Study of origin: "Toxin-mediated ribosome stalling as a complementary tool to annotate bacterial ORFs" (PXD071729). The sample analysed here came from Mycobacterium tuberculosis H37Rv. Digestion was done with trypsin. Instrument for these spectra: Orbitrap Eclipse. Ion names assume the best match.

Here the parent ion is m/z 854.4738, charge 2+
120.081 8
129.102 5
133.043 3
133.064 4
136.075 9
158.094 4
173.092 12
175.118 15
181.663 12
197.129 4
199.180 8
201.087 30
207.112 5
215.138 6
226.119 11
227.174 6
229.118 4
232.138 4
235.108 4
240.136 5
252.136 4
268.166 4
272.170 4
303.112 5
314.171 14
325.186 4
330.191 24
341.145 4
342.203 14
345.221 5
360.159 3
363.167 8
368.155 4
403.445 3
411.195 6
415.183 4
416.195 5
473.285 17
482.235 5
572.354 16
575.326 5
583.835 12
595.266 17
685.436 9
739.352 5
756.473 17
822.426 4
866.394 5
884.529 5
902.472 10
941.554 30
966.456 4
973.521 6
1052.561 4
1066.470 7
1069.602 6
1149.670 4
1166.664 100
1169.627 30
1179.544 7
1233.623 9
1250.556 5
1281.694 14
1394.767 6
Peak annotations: 175.118: y1 +R | 232.138: y2 +G | 345.221: y3 +L | 473.285: y5 +GA | 572.354: y6 +V | 685.436: y7 +I | 756.473: y8 +A | 884.529: y9 +Q | 941.554: y10 +G | 1069.602: y11 +Q | 1166.664: y12 +P | 583.835: y12^2+ | 1281.694: y13 +D | 1394.767: y14 +L | 201.087: b2 +AE | 314.171: b3 +I | 158.094: y1-NH3 | 575.326: y12-NH3^2+ | 173.092: a2 | 199.180: internal IL-CO | 226.119: internal PQ | 227.174: internal IL | 229.118: internal LD | 341.145: internal DPQ | 342.203: internal ILD | 482.235: internal PQGQA
Top hit: AEILDPQGQAIVGALGR
Estimated probability: 99%
Close rivals: none found
Modifications: none
Calculated mass: 1706.9315 Da
Explained intensity: 59%
Backbone bonds with an ion: 14 of 16
Protein match: Phosphoribosylformylglycinamidine synthase subunit PurS (purS, I6Y8S6)
Location: 12-28
Organism: Mycobacterium tuberculosis
Precursor neutral mass: 1706.933 Da
Order not fixed by the main ion series: A1-E2, G13-A14